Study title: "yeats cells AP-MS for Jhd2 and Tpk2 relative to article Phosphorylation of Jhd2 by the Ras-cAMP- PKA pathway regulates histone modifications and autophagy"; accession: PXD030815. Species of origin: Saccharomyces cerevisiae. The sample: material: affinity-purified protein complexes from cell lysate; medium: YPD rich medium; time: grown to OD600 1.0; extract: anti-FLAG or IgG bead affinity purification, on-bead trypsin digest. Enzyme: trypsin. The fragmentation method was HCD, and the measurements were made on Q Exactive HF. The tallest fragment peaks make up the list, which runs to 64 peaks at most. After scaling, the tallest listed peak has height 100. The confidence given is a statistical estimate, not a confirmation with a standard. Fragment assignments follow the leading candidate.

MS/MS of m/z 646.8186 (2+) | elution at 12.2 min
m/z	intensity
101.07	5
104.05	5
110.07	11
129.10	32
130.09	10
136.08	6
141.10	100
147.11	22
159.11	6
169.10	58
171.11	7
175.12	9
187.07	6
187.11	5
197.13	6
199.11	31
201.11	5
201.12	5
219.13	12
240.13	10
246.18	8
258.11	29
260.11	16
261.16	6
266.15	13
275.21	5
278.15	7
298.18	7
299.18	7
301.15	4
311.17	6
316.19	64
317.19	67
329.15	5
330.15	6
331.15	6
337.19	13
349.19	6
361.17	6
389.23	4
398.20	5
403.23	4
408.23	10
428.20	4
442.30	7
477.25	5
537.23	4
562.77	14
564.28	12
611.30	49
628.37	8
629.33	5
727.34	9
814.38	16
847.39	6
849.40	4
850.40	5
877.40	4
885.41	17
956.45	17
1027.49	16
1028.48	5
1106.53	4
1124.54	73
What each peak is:
101.07,Q immonium
104.05,M immonium
129.10,y1-H2O
130.09,y1-NH3
136.08,Y immonium
141.10,a2
147.11,y1
169.10,b2
240.13,internal PAA
266.15,b3
278.15,y2
301.15,internal AAAS
311.17,internal PAAA
337.19,b4
349.19,y3
398.20,internal PAAAS
408.23,b5
477.25,y4
562.77,y11 2+
564.28,y5
611.30,y12 2+
727.34,y6
814.38,y7
885.41,y8
956.45,y9
1027.49,y10
1106.53,y11-H2O
1124.54,y11
Sequence: APPAAASYSQAMK, probability 0.99
Modifications: none
Precursor mass error: -0.3 ppm
Matched intensity: 58%
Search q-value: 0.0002
Cleavage: one end was not made by the enzyme
Residues the ladder does not order: none